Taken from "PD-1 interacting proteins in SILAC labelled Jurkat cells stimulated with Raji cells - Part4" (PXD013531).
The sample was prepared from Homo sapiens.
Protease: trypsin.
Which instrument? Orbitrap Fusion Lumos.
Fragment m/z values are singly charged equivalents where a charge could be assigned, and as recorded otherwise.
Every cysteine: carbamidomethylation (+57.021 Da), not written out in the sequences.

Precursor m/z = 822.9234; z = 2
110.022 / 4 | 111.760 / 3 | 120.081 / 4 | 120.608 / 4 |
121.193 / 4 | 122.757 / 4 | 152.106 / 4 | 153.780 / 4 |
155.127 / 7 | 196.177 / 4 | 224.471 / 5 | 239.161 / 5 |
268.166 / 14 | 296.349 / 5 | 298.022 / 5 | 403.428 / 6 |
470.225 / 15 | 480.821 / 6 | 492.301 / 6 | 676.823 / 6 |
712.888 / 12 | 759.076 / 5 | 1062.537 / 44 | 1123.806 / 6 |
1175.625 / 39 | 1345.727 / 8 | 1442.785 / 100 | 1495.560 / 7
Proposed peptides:
#1 SDPGLLTNTMDVFVK[+8.0142] (90%)
Chemical formula: C66[13C]6H117N15[15N]2O24S
Explained intensity: 72%
Cleavages seen: 5 of 14
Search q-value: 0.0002
Residues the ladder does not order: S1-D2, G4-L5, T7-V14
Marked peaks: 120.081 [immonium F] | 155.127 [y1] | 268.166 [internal-PGL] | 470.225 [b5] | 712.888 [y13-H2O++] | 1062.537 [y9] | 1175.625 [y10] | 1345.727 [y12] | 1442.785 [y13]